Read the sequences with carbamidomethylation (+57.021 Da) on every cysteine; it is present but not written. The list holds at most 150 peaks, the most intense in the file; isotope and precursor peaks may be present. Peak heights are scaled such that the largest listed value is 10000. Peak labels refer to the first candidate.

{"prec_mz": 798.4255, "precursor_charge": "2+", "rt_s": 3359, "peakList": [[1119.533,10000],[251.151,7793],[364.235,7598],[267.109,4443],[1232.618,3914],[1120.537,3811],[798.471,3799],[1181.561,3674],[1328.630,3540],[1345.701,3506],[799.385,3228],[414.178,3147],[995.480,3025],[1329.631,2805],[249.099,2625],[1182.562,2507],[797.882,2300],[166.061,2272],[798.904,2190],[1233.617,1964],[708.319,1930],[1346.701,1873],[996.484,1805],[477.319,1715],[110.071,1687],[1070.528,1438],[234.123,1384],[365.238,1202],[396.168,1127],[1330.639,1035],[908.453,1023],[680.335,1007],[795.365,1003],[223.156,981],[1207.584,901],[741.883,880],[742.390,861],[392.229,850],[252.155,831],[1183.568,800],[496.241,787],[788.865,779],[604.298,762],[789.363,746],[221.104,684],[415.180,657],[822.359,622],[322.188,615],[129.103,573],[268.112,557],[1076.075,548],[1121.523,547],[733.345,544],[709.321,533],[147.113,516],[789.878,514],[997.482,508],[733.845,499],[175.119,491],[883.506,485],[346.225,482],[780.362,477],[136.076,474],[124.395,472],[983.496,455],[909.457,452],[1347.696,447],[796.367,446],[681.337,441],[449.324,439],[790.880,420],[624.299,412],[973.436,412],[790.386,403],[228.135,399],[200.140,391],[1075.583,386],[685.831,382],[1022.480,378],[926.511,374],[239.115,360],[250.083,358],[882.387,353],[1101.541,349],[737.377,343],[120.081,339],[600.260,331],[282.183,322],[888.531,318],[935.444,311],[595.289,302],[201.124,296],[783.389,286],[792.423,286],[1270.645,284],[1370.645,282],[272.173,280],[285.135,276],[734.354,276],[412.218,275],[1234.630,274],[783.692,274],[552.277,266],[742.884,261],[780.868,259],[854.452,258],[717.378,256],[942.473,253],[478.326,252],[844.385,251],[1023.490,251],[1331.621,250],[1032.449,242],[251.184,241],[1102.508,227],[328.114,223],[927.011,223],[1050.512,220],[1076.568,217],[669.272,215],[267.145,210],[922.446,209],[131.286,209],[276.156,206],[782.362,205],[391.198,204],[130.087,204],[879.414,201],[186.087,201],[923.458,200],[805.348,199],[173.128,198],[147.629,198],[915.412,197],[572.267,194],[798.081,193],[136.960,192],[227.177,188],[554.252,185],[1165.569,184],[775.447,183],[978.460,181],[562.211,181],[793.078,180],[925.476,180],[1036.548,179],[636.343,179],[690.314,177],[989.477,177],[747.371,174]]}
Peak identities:
y1 +K 147.113
y2 +E 276.156
y4 +GY 496.241
y6 +PD 708.319
y7 +N 822.359
y8 +L 935.444
y9 +S 1022.480
y10 +P 1119.533
y11 +L 1232.618
y12 +I 1345.701
y13²⁺ +H 741.883
b2 +IH 251.151
b3 +I 364.235
b4 +L 477.319
b8 888.531
y1-H2O 129.103
y1-NH3 130.087
y6-H2O 690.314
y10-NH3 1102.508
b3-H2O 346.225
a2 223.156
a4 449.324
int. SL-CO 173.128
int. LN-CO 200.140
int. SL 201.124
int. IL 227.177
int. LN 228.135
int. PSLN 412.218
int. PDGYE 562.211
int. PSLNPD 624.299
imm H 110.071
imm Y 136.076
b2+i 252.155
b3+i 365.238
b4+i 478.326
y6+i 709.321
y13²⁺+i 742.390
y9+i 1023.490
y10+i 1120.537
y11+i 1233.617
y11+2i 1234.630
y12+i 1346.701
y12+2i 1347.696
Peptide matches:
  IHILPSLNPDGYEK	99%
Mods: none; Calculated mass: 1594.8355 Da; Bond coverage: 11 of 13; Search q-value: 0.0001; Protein: Inactive carboxypeptidase-like protein X2 (Cpxm2, Q9D2L5); Species: Mus musculus
Probably co-isolated: EHFWSIDQTEFR [z=2] - y1 175.119, b2 267.109, y2 322.188, b3 414.178, y4 552.277, b4 600.260, y5 680.335, y6 795.365, y7 908.453, y8 995.480, y9 1181.561, y10 1328.630

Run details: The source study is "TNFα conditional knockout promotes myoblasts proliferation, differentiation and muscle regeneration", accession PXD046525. Sample from Mus musculus. Recorded for this sample: material: primary myoblasts; genotype: floxed control (Tnf flox); time: 2 days differentiation; extract: cytoplasmic protein fraction. Digestion enzyme: trypsin. Fragmentation: HCD; instrument: Orbitrap Exploris 480.